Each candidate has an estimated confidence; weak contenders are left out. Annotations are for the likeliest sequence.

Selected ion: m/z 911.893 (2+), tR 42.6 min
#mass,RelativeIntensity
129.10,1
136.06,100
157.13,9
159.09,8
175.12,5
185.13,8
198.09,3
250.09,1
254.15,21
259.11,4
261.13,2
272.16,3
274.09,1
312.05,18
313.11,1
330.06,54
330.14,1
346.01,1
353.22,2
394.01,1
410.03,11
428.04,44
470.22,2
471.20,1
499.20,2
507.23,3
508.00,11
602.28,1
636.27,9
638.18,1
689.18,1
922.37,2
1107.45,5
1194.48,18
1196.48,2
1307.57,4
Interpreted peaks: 175.12 [y1 +R]; 507.23 [y5]; 636.27 [y6 +E]; 922.37 [y9 +NGD]; 1107.45 [y11 +GQ]; 1194.48 [y12 +S]; 1307.57 [y13 +L]; 330.14 [b3 +QSN]; 198.09 [b2-H2O]; 313.11 [b3-NH3]; 499.20 [b4-NH3]; 159.09 [imm. W]
Matches:
  QSNWLSGQNGDEGGSMR, probability 0.99
Modified residues: none
Share of listed intensity explained: 17%
Backbone bonds with an ion: 8 of 16
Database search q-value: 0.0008
Observed mass: 1821.771 Da
Order taken from the database: Q1-N3, G7-Q8, N9-D11, G13-M16

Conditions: The digesting enzyme was trypsin.